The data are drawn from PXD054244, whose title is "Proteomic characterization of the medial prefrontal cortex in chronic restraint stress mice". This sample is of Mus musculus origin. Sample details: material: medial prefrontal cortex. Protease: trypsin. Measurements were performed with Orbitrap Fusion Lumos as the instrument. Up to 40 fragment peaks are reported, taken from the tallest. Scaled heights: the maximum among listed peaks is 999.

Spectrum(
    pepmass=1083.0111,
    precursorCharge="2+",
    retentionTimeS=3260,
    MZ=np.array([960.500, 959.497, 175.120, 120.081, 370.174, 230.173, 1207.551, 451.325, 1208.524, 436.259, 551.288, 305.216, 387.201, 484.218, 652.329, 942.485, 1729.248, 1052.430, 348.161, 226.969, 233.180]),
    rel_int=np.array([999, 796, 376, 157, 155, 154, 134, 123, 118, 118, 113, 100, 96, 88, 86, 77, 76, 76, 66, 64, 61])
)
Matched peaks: y1 = 175.120 | y3 = 387.201 | y8 = 959.497 | b1 = 436.259 | b2 = 551.288 | b3 = 652.329 | y3-NH3 = 370.174 | y4-NH3 = 484.218 | y8-NH3 = 942.485 | immonium F = 120.081 | intact tag = 305.216
Leading candidate: [TMTpro]-MDTYFEDPLTFNPDR
Assignment confidence: fairly confident, 90%
Runners-up: none
Modifications: a TMTpro tag on the N-terminus; Calculated monoisotopic mass: 2164.0108 Da; Precursor error: -1.4 ppm; Share of listed intensity explained: 54%; Cleavages seen: 6 of 14; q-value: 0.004; Protein's organism: Mus musculus; Order not fixed by the main ion series: Y4-D7, P8-N12, P13-D14